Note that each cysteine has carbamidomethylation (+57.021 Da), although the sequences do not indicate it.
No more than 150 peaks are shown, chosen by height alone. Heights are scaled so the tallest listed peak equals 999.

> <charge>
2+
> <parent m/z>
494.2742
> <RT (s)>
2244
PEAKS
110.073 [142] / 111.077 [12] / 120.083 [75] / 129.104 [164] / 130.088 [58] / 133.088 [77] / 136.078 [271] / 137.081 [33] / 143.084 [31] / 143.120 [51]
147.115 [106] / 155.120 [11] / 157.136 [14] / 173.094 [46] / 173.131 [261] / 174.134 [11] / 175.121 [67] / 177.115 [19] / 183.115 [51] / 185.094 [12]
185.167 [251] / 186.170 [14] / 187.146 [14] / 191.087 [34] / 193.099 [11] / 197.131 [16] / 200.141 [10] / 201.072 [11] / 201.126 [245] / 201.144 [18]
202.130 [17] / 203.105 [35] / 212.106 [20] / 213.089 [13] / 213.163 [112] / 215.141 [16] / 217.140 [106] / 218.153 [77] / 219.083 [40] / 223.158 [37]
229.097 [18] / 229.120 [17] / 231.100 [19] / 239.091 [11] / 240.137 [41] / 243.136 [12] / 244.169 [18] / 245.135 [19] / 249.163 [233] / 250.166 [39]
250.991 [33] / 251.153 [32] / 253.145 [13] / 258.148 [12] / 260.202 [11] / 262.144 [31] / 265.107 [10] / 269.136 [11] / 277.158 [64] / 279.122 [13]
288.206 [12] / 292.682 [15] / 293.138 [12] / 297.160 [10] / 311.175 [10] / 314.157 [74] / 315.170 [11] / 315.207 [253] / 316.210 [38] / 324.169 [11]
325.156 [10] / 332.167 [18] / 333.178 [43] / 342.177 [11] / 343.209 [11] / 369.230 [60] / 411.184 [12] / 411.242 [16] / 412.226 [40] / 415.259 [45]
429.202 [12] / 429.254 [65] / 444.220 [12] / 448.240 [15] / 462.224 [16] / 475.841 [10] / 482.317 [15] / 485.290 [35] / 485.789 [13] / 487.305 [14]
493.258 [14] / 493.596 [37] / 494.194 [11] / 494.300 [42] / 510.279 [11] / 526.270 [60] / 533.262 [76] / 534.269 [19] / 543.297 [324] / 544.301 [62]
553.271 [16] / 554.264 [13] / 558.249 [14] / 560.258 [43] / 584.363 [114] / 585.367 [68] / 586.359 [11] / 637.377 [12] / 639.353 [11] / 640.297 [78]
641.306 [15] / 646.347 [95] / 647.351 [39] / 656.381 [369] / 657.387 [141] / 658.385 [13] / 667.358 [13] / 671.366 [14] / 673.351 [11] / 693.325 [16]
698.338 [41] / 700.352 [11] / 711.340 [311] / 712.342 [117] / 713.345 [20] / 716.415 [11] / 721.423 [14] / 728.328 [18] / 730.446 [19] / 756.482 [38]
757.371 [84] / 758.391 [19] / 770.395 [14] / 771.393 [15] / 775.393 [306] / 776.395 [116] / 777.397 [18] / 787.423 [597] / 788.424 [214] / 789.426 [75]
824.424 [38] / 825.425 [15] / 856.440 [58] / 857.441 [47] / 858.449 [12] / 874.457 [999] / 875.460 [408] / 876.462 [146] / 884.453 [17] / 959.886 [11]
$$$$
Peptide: IVELAEDAK, 99%
Precursor error: +5.5 ppm
Backbone bonds with an ion: 8 of 8
Precursor neutral mass: 986.534 Da
Fragment annotation: [(147.115, "y1"), (218.153, "y2"), (333.178, "y3"), (462.224, "y4"), (533.262, "y5"), (646.347, "y6"), (775.393, "y7"), (874.457, "y8"), (213.163, "b2"), (770.395, "b7"), (129.104, "y1-18"), (130.088, "y1-17"), (200.141, "y2-18"), (201.126, "y2-17"), (315.170, "y3-18"), (444.220, "y4-18"), (757.371, "y7-18"), (856.440, "y8-18"), (185.167, "a2"), (429.202, "int(LAED)"), (186.170, "a2 isotope"), (202.130, "y2-17 isotope"), (534.269, "y5 isotope"), (647.351, "y6 isotope"), (776.395, "y7 isotope"), (777.397, "y7 2nd isotope"), (857.441, "y8-18 isotope"), (858.449, "y8-18 2nd isotope"), (875.460, "y8 isotope"), (876.462, "y8 2nd isotope")]
Probable second peptide in the scan: ISMINNPAK, 2+, precursor 494.27. Ions: y3 315.207, b3 332.167, y5 543.297, y6 656.381, y7 787.423

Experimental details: Sample: Homo sapiens. Fragmentation: HCD.